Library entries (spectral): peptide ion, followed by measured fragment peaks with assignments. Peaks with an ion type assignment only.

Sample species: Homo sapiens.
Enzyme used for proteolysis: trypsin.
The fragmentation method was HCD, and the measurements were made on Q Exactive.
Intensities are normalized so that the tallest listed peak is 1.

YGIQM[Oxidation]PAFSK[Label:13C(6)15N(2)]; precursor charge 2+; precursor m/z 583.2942
101.072:0.07 (imm(Q))
120.081:0.25 (imm(F))
136.076:1.00 (imm(Y))
137.117:0.14 (y1-H2O)
141.103:0.05 (int(PA-CO))
143.118:0.10 (int(GI-CO))
155.128:0.14 (y1)
169.098:0.11 (int(PA))
171.114:0.05 (int(GI))
193.098:0.07 (a2)
221.093:0.26 (b2)
242.160:0.22 (y2)
276.102:0.05 (int(QM[Oxidation]))
299.172:0.05 (int(GIQ))
316.134:0.05 (int(M[Oxidation]PA))
316.168:0.13 (b3-H2O)
334.176:0.05 (b3)
389.229:0.12 (y3)
407.703:0.07 (y7-H2O^2)
557.320:0.51 (y5)
704.355:0.16 (y6)
768.418:0.08 (y7-CH4SO)
814.395:0.07 (y7-H2O)
815.386:0.14 (y7-NH3)
832.415:0.15 (y7)
Confidence in the match: near certain, 99%